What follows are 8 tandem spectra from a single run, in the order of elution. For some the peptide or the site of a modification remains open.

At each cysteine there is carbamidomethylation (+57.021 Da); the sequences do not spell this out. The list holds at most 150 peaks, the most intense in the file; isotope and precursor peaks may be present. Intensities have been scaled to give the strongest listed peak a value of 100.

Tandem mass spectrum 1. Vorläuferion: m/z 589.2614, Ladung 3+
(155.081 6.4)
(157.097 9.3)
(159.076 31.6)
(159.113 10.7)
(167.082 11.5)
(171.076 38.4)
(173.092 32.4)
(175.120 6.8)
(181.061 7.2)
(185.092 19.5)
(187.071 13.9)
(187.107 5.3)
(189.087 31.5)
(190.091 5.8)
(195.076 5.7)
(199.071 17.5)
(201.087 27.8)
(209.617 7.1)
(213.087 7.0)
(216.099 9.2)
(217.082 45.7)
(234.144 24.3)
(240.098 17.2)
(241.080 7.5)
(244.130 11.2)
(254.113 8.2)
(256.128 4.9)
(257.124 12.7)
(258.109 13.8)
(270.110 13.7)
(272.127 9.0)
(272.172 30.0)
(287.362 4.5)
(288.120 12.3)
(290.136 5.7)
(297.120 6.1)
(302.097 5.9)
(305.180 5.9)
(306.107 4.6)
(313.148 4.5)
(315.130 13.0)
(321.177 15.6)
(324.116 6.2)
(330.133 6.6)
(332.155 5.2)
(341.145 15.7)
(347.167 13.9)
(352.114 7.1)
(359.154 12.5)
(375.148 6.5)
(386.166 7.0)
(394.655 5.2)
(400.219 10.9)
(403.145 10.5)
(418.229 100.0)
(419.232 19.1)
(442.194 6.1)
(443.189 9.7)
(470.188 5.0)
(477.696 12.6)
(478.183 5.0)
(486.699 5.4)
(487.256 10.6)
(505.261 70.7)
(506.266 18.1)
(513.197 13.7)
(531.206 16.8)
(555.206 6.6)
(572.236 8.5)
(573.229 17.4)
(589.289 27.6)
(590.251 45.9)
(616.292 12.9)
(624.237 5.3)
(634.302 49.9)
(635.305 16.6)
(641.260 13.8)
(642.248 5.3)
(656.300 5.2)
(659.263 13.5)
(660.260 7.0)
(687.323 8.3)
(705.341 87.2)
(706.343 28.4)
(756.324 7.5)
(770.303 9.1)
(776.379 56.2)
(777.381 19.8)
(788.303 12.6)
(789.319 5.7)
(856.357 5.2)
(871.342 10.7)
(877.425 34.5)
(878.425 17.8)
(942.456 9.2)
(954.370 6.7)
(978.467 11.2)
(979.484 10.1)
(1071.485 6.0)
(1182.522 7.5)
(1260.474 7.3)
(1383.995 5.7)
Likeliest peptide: unidentified
Precursor neutral mass: 1764.762 Da

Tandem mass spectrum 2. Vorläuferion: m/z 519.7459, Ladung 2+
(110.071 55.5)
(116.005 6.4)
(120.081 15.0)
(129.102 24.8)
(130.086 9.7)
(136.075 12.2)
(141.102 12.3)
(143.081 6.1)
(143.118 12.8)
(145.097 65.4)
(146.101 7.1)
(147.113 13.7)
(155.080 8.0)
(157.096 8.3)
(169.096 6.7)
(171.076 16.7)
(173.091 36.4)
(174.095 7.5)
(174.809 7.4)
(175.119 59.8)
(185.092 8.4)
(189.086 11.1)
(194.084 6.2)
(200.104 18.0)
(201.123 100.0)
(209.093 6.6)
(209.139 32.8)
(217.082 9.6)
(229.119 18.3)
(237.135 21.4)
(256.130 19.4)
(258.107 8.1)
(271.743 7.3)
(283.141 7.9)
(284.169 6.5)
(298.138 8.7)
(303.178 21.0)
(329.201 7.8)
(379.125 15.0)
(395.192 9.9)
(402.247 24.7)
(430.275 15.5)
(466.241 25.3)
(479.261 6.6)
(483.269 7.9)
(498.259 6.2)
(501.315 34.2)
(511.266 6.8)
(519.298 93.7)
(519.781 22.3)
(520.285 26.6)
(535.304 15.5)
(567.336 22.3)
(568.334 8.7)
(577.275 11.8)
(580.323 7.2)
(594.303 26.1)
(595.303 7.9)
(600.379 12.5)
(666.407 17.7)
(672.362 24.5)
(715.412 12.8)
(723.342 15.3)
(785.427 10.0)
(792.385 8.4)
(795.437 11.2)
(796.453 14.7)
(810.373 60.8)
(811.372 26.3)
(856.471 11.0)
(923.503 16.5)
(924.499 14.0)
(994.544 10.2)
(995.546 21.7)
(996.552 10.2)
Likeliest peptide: DLSEQGFSR
Est. probability: 90%
Other contenders: none
Monoisotopic mass: 1037.4778 Da
Precursor mass error: -0.5 ppm
Bond coverage: 5 of 8
Precursor neutral mass: 1037.477 Da
Peak labels: 175.12 y1+, 466.24 y4+, 594.30 y5+, 723.34 y6+, 810.37 y7+, 229.12 b2+, 577.28 y5-NH3+, 298.14 b3-H2O+, 201.12 a2+, 120.08 imm(F), 595.30 y5+ iso1, 811.37 y7+ iso1
Probable co-eluting peptide: TATSAQAQEVHAALR/3 at m/z 518.61, with 173.09 b2+, 430.28 y4+, 567.34 y5+, 666.41 y6+, 923.50 y8+, 994.54 y9+

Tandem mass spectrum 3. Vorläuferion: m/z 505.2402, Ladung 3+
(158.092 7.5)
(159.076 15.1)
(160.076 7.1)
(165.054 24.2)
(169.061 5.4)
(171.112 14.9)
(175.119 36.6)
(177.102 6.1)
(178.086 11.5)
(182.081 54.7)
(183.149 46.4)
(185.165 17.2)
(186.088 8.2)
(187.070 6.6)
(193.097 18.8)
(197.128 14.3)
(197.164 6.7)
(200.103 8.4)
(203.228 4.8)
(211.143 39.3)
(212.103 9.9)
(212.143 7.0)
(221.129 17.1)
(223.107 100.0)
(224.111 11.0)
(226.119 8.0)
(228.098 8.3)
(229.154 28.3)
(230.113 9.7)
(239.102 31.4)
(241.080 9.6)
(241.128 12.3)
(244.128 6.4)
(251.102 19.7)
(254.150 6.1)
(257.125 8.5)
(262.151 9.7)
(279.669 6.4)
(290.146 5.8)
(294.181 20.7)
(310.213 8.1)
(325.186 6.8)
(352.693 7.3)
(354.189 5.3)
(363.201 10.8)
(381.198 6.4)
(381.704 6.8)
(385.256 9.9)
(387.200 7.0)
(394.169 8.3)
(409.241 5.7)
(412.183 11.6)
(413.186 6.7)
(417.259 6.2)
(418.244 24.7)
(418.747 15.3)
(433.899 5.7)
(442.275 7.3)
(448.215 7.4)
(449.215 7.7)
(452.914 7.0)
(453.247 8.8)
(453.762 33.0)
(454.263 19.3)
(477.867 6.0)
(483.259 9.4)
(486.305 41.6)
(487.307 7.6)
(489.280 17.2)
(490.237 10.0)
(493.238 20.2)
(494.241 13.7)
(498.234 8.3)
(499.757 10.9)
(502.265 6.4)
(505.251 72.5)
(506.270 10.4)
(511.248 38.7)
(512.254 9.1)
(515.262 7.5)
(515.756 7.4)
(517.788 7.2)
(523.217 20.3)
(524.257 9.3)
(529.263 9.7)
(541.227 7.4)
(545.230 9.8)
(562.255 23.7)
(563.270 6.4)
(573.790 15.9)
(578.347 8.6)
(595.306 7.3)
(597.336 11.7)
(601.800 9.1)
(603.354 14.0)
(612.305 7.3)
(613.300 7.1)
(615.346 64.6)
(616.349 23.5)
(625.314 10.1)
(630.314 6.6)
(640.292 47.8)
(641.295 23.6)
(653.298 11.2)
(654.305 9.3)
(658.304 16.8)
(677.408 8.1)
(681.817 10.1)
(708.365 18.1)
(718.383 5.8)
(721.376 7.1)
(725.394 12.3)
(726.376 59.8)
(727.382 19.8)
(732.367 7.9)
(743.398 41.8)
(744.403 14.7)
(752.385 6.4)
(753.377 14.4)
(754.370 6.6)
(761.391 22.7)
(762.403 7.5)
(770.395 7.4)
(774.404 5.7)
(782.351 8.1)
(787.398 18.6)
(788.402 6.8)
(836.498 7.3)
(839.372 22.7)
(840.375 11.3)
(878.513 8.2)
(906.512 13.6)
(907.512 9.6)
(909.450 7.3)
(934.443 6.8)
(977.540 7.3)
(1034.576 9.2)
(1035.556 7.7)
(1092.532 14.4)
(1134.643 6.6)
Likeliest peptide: DRFAYEGLNSADR
Est. probability: 90%
Other contenders: none
Monoisotopic mass: 1512.6957 Da
Precursor mass error: +2.0 ppm
Bond coverage: 8 of 12
Precursor neutral mass: 1512.699 Da
Peak labels: 175.12 y1+, 290.15 y2+, 448.22 y4+, 562.26 y5+, 732.37 y7+, 490.24 b4+, 653.30 b5+, 782.35 b6+, 839.37 b7+, 158.09 y1-NH3+, 545.23 y5-NH3+, 658.30 y6-NH3+, 934.44 b8-H2O+, 625.31 a5+, 654.31 b5+ iso1, 840.38 b7+ iso1

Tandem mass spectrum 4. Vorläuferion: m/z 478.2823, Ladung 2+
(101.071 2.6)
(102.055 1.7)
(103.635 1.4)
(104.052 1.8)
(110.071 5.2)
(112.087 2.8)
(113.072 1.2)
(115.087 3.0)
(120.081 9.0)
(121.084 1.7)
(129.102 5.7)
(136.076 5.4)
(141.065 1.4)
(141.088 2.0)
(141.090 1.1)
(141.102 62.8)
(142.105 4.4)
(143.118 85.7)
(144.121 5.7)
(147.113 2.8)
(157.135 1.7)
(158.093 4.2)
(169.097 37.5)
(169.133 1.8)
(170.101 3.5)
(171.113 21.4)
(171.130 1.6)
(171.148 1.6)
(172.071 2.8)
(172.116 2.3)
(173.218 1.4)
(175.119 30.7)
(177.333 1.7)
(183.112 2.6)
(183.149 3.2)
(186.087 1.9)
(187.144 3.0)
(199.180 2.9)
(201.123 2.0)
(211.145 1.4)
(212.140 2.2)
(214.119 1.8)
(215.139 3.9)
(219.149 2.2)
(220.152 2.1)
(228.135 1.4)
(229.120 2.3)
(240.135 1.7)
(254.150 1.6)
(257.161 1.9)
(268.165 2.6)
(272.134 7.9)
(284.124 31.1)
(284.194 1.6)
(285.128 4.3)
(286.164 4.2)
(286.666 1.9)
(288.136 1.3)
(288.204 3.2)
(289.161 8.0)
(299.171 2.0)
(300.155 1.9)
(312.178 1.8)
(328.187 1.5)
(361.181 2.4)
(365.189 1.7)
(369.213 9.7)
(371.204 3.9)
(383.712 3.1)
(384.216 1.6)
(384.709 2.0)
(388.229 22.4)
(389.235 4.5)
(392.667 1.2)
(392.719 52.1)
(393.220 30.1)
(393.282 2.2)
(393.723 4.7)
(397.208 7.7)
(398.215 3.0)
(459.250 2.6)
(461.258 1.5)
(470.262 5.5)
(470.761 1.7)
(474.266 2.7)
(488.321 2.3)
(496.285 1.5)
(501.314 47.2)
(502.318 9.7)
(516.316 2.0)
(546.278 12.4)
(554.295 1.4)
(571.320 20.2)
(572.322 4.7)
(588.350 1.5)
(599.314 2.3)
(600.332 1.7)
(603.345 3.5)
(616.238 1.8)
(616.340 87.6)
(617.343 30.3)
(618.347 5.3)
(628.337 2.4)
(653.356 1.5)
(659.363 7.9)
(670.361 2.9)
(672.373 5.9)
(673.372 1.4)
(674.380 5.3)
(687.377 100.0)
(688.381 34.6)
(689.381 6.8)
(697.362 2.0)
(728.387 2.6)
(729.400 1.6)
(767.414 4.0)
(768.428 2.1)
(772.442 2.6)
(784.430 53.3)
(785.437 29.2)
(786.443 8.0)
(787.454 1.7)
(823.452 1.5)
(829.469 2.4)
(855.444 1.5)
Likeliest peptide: AVLTPLADR
Est. probability: 80%
Other contenders: none
Precursor neutral mass: 954.550 Da
Peak labels: 175.12 y1+, 361.18 y3+, 474.27 y4+, 571.32 y5+, 286.16 y5++, 672.37 y6+, 171.11 b2+, 284.19 b3+, 158.09 y1-NH3+, 272.13 y2-H2O+, 554.30 y5-NH3+, 768.43 y7-NH3+, 143.12 a2+, 300.16 LAD internal, 397.21 PLAD internal, 112.09 imm(R-NH3), 144.12 a2+ iso1, 286.67 y5++ iso1, 398.22 PLAD internal iso1, 572.32 y5+ iso1, 673.37 y6+ iso1
Probable co-eluting peptide: GLPADIVNR/2 at m/z 477.77, with 268.17 b3+, 289.16 y2+, 388.23 y3+, 501.31 y4+, 616.34 y5+, 687.38 y6+, 784.43 y7+

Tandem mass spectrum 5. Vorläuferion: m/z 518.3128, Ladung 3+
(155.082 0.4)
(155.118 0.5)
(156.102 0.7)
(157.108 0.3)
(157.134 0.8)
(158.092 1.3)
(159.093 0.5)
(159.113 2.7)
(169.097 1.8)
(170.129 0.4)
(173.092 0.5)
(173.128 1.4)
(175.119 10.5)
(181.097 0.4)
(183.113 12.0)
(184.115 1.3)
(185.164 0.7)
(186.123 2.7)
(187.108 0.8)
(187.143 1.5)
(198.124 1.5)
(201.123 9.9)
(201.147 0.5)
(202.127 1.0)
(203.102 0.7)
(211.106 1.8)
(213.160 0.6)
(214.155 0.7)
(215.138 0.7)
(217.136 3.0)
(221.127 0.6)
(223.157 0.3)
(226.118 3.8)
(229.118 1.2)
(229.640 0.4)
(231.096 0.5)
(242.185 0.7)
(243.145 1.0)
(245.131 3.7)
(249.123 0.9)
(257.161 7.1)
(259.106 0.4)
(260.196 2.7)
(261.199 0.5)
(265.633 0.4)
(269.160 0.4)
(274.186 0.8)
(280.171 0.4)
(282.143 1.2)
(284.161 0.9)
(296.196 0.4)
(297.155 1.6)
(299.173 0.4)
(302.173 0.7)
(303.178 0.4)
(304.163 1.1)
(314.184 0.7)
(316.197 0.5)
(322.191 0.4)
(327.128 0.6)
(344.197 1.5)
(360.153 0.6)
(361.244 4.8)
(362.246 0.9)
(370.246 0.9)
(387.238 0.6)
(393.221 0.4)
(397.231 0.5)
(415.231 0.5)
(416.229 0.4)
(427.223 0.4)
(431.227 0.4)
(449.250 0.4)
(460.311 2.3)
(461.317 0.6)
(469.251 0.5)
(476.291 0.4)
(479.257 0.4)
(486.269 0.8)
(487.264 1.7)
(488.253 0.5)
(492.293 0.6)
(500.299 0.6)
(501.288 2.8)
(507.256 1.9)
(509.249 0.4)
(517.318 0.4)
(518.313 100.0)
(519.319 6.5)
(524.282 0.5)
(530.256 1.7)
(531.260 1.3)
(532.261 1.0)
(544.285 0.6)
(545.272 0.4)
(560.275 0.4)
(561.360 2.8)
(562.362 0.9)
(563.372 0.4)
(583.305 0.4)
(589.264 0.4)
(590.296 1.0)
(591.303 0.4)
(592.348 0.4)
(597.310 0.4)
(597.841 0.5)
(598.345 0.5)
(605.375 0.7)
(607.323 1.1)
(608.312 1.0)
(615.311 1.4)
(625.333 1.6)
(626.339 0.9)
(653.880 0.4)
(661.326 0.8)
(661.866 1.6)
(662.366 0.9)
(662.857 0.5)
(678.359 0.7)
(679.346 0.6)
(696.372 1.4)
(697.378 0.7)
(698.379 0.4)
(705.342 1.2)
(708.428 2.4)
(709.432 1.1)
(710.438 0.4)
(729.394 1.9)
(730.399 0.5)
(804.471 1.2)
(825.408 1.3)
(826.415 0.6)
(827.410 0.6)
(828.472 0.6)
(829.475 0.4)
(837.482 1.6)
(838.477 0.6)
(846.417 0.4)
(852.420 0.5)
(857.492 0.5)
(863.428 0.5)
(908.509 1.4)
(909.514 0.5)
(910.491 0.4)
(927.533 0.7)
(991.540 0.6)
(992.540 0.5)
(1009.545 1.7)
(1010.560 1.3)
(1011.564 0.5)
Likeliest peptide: no confident match
Precursor neutral mass: 1551.917 Da

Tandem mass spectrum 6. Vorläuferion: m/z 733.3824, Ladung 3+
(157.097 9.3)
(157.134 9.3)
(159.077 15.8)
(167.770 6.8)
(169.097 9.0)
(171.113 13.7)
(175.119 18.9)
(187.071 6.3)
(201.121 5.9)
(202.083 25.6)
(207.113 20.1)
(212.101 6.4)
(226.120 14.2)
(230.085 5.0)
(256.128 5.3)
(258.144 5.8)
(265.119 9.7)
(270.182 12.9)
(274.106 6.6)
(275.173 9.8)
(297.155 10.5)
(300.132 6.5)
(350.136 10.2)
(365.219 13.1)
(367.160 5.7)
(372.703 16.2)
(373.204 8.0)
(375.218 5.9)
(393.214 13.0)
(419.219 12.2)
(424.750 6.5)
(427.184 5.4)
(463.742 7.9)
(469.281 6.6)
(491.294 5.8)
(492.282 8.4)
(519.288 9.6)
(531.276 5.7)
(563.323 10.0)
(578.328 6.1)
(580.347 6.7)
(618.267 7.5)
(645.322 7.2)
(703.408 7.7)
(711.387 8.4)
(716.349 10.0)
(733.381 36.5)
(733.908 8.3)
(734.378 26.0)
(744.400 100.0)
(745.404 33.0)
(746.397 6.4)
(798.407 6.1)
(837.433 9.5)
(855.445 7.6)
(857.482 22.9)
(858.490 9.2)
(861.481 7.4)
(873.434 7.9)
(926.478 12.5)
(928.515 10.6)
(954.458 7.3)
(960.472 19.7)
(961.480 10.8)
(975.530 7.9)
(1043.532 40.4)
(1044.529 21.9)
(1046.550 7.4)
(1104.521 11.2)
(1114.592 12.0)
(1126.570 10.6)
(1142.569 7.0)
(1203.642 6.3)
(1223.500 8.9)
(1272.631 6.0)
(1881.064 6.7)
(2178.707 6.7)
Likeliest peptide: no peptide assigned
Precursor neutral mass: 2197.125 Da

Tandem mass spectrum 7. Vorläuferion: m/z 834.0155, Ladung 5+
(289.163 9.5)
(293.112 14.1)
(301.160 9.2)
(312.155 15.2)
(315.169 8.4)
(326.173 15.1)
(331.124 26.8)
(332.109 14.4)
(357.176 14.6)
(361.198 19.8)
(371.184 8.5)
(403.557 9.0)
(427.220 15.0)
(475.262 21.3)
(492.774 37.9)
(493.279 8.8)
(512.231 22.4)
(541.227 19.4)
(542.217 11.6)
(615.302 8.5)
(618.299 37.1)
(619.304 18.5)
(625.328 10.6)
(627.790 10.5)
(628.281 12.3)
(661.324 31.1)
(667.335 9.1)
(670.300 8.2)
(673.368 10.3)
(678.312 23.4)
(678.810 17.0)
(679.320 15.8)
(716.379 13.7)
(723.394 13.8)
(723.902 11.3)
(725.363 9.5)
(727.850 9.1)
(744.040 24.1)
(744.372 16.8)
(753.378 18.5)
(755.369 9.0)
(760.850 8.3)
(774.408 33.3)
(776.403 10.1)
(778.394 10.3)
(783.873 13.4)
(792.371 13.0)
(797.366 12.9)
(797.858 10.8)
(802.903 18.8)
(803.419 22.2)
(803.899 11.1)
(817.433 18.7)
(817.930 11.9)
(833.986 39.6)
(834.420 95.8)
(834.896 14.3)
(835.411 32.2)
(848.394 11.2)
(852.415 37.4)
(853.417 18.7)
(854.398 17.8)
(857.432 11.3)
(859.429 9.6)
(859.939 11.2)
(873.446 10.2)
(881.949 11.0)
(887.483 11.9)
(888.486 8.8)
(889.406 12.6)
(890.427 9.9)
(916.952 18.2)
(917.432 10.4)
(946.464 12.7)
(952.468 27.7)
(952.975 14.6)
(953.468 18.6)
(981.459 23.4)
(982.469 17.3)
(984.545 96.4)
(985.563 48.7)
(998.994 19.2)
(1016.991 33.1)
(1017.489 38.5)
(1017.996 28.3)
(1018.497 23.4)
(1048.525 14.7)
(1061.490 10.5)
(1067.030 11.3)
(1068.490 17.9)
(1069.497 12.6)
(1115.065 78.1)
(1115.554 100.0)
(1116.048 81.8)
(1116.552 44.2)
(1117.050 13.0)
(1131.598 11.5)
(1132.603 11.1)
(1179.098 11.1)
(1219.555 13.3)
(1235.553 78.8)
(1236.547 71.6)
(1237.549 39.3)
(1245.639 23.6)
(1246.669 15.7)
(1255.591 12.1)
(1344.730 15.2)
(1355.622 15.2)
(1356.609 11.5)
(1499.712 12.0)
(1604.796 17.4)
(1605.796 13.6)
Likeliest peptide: no reliable match
Precursor neutral mass: 4165.041 Da

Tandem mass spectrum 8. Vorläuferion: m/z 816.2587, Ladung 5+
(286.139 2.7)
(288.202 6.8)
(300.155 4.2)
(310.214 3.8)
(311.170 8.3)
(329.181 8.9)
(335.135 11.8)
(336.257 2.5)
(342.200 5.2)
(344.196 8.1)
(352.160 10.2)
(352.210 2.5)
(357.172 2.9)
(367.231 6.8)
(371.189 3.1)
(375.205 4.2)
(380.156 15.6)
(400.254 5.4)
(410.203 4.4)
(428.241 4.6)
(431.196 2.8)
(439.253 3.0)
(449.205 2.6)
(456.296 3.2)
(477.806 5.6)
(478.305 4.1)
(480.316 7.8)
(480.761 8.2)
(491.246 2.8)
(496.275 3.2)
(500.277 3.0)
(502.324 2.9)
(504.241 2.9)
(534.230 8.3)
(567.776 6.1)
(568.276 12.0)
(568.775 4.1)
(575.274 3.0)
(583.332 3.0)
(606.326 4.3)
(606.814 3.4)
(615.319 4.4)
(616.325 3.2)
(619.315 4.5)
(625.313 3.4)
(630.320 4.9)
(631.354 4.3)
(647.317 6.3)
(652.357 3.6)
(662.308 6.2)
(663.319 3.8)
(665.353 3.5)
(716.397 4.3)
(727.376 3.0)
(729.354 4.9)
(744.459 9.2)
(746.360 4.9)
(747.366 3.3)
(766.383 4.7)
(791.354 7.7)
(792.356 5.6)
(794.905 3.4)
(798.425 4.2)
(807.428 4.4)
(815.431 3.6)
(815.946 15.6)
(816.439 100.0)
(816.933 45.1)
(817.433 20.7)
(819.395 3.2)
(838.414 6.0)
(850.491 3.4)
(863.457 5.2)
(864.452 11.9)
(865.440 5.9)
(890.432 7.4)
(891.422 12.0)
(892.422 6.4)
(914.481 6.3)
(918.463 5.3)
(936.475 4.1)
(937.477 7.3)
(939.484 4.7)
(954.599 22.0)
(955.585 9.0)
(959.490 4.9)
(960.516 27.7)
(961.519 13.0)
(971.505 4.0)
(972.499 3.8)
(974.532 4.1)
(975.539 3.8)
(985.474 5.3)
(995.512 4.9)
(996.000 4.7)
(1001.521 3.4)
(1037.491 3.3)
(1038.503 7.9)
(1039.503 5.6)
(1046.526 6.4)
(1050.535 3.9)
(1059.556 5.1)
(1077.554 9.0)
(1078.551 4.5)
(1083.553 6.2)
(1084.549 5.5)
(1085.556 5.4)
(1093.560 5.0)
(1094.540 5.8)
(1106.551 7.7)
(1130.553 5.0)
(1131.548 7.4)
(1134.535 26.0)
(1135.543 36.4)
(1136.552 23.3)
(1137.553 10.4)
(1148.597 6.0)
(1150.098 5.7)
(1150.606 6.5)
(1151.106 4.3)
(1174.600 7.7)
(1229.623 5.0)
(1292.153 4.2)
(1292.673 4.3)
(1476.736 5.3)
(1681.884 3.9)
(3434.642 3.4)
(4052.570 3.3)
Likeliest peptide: LTNVPVIPVLEYHSVDDALHISEALVAGGLPLLEITLR
Est. probability: 60%
Other contenders: none
Precursor neutral mass: 4076.257 Da
Peak labels: 288.20 y2+, 744.46 y6+, 954.60 y8+, 477.81 y8++, 329.18 b3+, 311.17 b3-H2O+, 937.48 b17-H2O++, 478.31 y8++ iso1

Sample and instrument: The sample was sourced from Cupriavidus metallidurans CH34. Cupriavidus metallidurans CH34 and its plasmid-free derivative AE104 were challenged with a toxic metal mix or starved of metals with EDTA and compared with untreated controls. Label-free bottom-up proteomics measured the proteome changes after 3 hours (1.5 cell duplications), in soluble and membrane fractions. Recorded for this sample: medium: Tris-buffered mineral salt medium with sodium gluconate. Digested with trypsin. The instrument was Orbitrap Exploris 480, and the fragmentation method was HCD.